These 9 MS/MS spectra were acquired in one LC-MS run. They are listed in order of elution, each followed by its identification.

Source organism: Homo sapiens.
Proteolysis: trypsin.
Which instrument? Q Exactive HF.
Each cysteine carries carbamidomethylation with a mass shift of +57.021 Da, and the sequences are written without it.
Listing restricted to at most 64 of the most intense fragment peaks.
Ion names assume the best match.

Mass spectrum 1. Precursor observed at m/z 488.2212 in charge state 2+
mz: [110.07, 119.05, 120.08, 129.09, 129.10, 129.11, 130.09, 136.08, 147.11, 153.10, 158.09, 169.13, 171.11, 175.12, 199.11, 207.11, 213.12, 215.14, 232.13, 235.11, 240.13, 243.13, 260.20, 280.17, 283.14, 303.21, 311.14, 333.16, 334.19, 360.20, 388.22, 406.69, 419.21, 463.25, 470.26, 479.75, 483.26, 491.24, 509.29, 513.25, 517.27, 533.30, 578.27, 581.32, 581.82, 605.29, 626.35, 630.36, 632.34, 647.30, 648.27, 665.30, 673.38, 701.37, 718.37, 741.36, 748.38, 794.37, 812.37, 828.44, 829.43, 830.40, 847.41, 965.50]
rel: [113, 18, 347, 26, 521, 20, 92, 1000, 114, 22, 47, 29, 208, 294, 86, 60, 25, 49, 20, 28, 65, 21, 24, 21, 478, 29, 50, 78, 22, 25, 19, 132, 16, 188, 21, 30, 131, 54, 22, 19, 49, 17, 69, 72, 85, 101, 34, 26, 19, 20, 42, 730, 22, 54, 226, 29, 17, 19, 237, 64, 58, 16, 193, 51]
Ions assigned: immonium F 120.08; immonium R 129.11; immonium Y 136.08; y1-NH3+ 158.09; y1+ 175.12; int FS-CO 207.11; int FS 235.11; a2+ 283.14; y2+ 303.21; b2+ 311.14; y5++ 333.16; y6++ 406.69; y3+ 463.25; y4+ 578.27; y5-H2O+ 647.30; y5-NH3+ 648.27; y5+ 665.30; y6+ 812.37
What it could be:
* YFSDCKR | high
Backbone bonds with an ion: 6 of 6
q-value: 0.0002
Observed mass: 974.428 Da

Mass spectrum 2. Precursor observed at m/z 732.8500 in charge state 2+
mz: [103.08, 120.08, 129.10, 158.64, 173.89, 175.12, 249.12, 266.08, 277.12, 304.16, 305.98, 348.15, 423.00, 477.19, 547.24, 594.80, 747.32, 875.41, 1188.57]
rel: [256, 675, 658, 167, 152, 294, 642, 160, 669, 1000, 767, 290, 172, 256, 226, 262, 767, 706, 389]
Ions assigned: immonium F 120.08; y1+ 175.12; a2+ 249.12; b2+ 277.12; y2+ 304.16; b3+ 348.15; b4+ 477.19; y4+ 547.24; y10++ 594.80; y6+ 747.32; y7+ 875.41; y10+ 1188.57
What it could be:
* FEAELKAEQDER | high
Backbone bonds with an ion: 8 of 11
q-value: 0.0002
Observed mass: 1463.685 Da

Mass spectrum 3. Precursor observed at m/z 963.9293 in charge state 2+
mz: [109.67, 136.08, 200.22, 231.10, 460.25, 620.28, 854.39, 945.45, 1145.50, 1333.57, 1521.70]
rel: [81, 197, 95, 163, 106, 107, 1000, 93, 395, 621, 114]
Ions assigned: immonium Y 136.08; int TE 231.10; y4+ 460.25; y5+ 620.28; y7+ 854.39; y9+ 1145.50; y11+ 1333.57
What it could be:
* YSTELGMYQPHCGLDR | fairly high
Backbone bonds with an ion: 5 of 15
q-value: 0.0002
Observed mass: 1925.844 Da

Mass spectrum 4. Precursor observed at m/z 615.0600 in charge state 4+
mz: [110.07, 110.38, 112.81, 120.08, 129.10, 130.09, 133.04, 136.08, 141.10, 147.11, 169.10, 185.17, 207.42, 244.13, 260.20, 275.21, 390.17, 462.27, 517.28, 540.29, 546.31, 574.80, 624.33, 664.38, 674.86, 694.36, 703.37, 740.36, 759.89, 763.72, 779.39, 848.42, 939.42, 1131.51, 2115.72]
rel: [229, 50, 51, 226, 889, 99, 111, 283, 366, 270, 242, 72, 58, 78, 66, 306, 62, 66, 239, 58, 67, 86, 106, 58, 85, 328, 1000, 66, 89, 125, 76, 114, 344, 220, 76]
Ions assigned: y1-H2O+ 129.10; y1-NH3+ 130.09; immonium C(cam) 133.04; a2+ 141.10; y1+ 147.11; b2+ 169.10; int DK 244.13; y2+ 275.21; y9++ 517.28; y10++ 574.80; y11++ 624.33; y12++ 674.86; y13-H2O++ 694.36; y13++ 703.37; y21+++ 763.72; b8+ 779.39; b9+ 939.42
What it could be:
* APPPSLTDCIGTVDSRAESIDKK | fairly high
Backbone bonds with an ion: 10 of 22
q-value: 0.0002
Observed mass: 2456.211 Da

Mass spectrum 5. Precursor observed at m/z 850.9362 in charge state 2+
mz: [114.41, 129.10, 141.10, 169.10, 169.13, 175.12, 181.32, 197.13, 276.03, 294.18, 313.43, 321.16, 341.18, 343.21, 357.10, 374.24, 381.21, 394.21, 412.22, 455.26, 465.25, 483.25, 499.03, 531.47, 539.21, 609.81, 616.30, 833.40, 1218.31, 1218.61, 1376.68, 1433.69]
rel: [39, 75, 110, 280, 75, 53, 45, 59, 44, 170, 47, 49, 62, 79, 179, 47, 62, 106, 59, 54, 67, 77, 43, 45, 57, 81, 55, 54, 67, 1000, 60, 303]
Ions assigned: a2+ 141.10; b2+ 169.10; int PV-CO 169.13; y1+ 175.12; int PV 197.13; int PVGS 341.18; y3+ 343.21; b5-H2O+ 394.21; b5+ 412.22; a6+ 455.26; b6-H2O+ 465.25; b6+ 483.25; y12++ 609.81; y6+ 616.30; y12+ 1218.61; y14+ 1376.68; y15+ 1433.69
What it could be:
* APVGSAPGTSFLGSEPAR | fairly high
Backbone bonds with an ion: 8 of 17
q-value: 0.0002
Observed mass: 1699.858 Da

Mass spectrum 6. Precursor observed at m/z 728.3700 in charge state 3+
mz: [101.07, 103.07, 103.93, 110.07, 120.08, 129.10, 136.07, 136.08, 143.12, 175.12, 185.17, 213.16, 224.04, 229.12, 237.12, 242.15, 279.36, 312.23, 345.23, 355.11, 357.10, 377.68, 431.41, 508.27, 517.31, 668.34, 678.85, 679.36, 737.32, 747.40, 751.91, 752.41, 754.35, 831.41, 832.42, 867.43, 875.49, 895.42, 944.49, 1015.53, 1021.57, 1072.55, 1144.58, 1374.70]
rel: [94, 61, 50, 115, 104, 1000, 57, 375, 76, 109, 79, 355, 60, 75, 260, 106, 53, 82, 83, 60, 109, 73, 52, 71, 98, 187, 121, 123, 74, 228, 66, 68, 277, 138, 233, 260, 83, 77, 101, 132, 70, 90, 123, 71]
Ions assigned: immonium Q 101.07; immonium H 110.07; b2++ 129.10; y1+ 175.12; y8++ 508.27; y16++ 895.42; y8+ 1015.53; y9+ 1072.55
What it could be:
* KKHADSMAELGEQIDNLQR | fairly high
Backbone bonds with an ion: 5 of 18
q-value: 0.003
Observed mass: 2182.088 Da

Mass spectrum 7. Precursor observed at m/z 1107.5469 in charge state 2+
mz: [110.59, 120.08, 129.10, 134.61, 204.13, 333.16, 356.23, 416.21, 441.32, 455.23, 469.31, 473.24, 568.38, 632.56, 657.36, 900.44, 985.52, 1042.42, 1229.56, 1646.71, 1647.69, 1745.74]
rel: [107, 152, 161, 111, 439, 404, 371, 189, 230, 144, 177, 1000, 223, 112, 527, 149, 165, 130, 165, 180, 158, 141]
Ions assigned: y1-H2O+ 129.10; y2+ 204.13; b4+ 356.23; y4+ 416.21; y5-H2O+ 455.23; b5+ 469.31; y5+ 473.24; b6+ 568.38; y7+ 657.36; y10+ 900.44; b9+ 985.52; y13+ 1229.56; y16+ 1646.71
What it could be:
* KGAVLVCAWAEEGADALGPDGK | fairly high
Backbone bonds with an ion: 9 of 21
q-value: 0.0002
Observed mass: 2213.079 Da

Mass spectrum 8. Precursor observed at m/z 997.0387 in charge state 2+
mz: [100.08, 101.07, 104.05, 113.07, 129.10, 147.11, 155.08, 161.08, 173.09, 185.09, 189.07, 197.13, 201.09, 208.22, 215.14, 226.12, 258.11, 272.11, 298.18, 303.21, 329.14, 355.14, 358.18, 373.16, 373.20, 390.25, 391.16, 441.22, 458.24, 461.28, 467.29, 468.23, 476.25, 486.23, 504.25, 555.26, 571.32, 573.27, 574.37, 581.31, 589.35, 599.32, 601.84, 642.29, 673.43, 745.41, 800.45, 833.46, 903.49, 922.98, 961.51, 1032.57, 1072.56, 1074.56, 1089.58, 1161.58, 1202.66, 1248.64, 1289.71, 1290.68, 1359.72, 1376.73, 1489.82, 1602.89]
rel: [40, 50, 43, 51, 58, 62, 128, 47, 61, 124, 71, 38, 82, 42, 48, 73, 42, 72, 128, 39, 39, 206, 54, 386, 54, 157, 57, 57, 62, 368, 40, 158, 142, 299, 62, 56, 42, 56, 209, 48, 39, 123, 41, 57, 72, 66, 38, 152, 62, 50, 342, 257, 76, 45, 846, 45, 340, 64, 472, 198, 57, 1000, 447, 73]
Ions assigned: immonium Q 101.07; immonium M 104.05; y1-H2O+ 129.10; y1+ 147.11; a2+ 161.08; b2+ 189.07; int TL-H2O 197.13; int TL 215.14; b3-H2O+ 272.11; y2+ 303.21; b4-H2O+ 373.16; y3+ 390.25; b4+ 391.16; y4+ 461.28; a5+ 476.25; b5-H2O+ 486.23; b5+ 504.25; y5+ 574.37; b6-H2O+ 599.32; y11++ 601.84; y6+ 673.43; y14++ 745.41; y7+ 833.46; b10+ 961.51; y9+ 1032.57; y10-NH3+ 1072.56; y10+ 1089.58; y11+ 1202.66; y12+ 1289.71; y13-NH3+ 1359.72; y13+ 1376.73; y14+ 1489.82; y15+ 1602.89
What it could be:
* GMTTLLSSLGAQCVIASRK | fairly high
Backbone bonds with an ion: 15 of 18
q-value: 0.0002
Observed mass: 1992.063 Da

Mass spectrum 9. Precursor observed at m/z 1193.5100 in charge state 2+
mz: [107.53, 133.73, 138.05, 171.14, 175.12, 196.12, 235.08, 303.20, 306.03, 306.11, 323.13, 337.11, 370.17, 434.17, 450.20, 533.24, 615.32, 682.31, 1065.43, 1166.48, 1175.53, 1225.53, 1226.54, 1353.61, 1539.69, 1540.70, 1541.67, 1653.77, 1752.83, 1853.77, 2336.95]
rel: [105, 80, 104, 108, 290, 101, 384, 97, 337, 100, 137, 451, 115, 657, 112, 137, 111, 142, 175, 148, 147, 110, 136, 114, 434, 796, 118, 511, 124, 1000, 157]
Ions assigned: y1+ 175.12; b2+ 235.08; b3+ 306.11; b4+ 434.17; b5+ 533.24; y8+ 1065.43; y9+ 1166.48; y15+ 1853.77
What it could be:
* M[+15.9949]SAQVPMNMTITGCMMTFYR | fairly high
Backbone bonds with an ion: 7 of 19
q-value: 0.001
Observed mass: 2385.005 Da